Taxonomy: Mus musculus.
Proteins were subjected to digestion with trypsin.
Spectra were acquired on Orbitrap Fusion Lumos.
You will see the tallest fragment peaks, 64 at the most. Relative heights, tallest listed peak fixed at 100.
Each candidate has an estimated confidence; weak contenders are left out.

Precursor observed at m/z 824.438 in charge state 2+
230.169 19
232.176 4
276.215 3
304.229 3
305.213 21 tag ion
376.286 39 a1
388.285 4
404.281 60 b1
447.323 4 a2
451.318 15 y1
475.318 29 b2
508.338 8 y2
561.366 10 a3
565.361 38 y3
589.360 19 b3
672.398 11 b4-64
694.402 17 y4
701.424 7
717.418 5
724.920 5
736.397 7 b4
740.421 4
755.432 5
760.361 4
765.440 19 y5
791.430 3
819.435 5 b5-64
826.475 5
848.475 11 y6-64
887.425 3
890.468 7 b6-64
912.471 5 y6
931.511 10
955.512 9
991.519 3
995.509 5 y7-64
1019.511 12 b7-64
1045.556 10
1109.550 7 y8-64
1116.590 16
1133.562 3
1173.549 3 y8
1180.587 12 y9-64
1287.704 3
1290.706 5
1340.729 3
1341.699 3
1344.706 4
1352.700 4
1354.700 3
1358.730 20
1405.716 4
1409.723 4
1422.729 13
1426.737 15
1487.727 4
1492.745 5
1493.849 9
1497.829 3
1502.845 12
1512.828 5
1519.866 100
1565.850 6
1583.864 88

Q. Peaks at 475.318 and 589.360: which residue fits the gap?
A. Delta = 114.042; match: asparagine (N) (residue mass 114.043).

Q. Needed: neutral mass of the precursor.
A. By the relation M = (m/z − 1.00728) × 2, M is 1646.861 Da.

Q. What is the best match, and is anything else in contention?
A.
1. [+304.2071]-VANM[+15.9949]M[+15.9949]AEGGK[+304.2071], confident

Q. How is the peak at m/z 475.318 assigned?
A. m/z 475.318 represents b2, namely the first 2 residues (VA), charge 1+.

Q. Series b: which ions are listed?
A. b1, b2, b3 and b4.

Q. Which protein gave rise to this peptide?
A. Phospholipase B-like 1 (Plbd1, Q8VCI0), residues 329 to 338.